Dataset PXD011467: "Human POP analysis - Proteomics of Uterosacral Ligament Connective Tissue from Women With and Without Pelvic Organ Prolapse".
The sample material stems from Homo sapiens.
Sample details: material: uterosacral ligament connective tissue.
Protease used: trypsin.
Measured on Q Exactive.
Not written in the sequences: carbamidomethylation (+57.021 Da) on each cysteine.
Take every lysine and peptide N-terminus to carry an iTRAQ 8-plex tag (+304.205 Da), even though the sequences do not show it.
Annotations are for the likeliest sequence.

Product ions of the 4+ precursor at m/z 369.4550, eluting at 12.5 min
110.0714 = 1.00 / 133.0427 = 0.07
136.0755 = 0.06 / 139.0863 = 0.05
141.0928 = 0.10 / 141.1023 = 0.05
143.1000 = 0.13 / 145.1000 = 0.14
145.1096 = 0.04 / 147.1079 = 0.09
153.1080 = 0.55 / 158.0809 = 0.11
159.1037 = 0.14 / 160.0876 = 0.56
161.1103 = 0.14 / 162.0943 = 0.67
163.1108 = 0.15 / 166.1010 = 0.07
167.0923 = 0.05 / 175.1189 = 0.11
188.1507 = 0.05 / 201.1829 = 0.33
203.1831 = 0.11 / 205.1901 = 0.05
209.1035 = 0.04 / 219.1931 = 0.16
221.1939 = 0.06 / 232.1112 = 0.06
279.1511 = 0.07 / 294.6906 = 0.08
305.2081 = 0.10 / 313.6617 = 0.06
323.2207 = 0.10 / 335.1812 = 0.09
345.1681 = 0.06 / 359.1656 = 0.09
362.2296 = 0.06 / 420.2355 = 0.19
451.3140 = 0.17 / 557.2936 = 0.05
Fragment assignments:
imm(H)	110.0714
imm(C(cam))	133.0427
b2++	279.1511
y2++	294.6906
whole tag	305.2081
b3++	359.1656
b1	420.2355
y1	451.3140
b2	557.2936
Matches:
- DHCVAHK [0.65]
Measured neutral mass: 1473.791 Da